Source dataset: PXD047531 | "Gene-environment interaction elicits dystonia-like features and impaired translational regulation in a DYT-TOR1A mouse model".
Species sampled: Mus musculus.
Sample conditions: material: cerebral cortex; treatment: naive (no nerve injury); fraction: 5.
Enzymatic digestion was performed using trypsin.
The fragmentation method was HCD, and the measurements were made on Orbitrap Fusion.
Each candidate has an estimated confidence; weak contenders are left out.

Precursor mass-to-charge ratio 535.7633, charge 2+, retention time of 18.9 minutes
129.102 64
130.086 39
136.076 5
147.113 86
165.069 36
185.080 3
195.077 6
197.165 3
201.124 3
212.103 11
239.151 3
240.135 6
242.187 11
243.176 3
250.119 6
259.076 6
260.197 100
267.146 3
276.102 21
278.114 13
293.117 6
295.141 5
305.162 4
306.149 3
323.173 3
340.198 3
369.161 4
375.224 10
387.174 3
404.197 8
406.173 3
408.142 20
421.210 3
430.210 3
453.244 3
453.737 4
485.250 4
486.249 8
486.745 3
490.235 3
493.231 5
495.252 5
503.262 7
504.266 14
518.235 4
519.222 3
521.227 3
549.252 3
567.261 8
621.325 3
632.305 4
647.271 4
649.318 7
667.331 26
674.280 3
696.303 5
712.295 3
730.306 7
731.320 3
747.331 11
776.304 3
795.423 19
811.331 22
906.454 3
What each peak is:
y1-H2O	129.102
y1-NH3	130.086
Y immonium	136.076
y1	147.113
b2-CH4SO	212.103
y2-H2O	242.187
b2-NH3	259.076
y2	260.197
b2	276.102
b3-CH4SO	340.198
y3	375.224
b3-NH3	387.174
b3	404.197
b6^2	406.173
internal YED	408.142
internal KYE	421.210
y7-H2O^2	453.244
y7-NH3^2	453.737
b4-CH4SO	503.262
y4	504.266
internal YEDI	521.227
b4-H2O	549.252
b4	567.261
b5-CH4SO	632.305
y5-H2O	649.318
y5	667.331
b5	696.303
b6-CH4SO	747.331
y6	795.423
b6	811.331
y7-NH3	906.454
Call: M(+15.99)QKYEDIK (secure, 99%)
Mods: oxidation on M1 | Chemical formula: C46H75N11O16S | Explained intensity: 75% | Protein: Neuronal membrane glycoprotein M6-a (Gpm6a, P35802) | Species: Mus musculus | Precursor neutral mass: 1069.512 Da | Residues the ladder does not order: M1-Q2